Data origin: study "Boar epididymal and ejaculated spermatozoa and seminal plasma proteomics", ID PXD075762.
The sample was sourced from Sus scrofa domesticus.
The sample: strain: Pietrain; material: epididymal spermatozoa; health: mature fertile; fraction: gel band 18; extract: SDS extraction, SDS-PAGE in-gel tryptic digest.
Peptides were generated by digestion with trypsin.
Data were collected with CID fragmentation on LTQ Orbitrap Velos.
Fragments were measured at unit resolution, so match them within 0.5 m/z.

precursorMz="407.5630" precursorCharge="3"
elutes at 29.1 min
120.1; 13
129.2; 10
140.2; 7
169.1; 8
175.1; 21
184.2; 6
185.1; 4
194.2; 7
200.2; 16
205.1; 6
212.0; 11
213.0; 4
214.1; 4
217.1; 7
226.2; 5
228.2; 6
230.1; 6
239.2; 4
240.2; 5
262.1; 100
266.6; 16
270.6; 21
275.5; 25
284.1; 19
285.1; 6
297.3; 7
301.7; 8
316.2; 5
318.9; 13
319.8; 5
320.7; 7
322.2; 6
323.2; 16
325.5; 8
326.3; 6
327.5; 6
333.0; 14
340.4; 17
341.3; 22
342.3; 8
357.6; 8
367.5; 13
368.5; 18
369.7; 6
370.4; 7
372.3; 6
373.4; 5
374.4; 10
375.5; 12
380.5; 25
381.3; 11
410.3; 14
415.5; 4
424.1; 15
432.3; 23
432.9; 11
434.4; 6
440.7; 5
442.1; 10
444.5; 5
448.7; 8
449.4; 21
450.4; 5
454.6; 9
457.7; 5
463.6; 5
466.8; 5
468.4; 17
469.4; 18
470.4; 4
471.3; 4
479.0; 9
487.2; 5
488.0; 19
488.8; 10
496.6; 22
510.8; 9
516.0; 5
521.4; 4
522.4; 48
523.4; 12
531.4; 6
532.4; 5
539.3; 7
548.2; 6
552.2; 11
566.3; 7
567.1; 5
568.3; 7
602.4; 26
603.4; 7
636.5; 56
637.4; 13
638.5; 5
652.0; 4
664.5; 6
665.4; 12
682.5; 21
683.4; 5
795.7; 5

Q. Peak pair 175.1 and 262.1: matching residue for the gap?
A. The gap amounts to 87.0; the matching residue is serine (S) at residue mass 87.0.

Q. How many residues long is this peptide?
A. 10 amino acid residues.

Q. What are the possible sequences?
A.
1. QTQKVNLFSR (confidence 99%)

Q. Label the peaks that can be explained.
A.
y1	175.1
y2	262.1
y4	522.4
y5	636.5
y5++	318.9
y6++	368.5
y7++	432.3
y8++	496.6
b2	230.1
imm. F	120.1
y4 13C	523.4
y5 13C	637.4

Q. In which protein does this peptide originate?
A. Thioredoxin domain-containing protein 8 (TXNDC8, A0A8D0J108), residues 82 to 91.

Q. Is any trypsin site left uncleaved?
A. n = 1; after K4.

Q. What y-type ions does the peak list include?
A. y1, y2, y4, y5, y6, y7 and y8.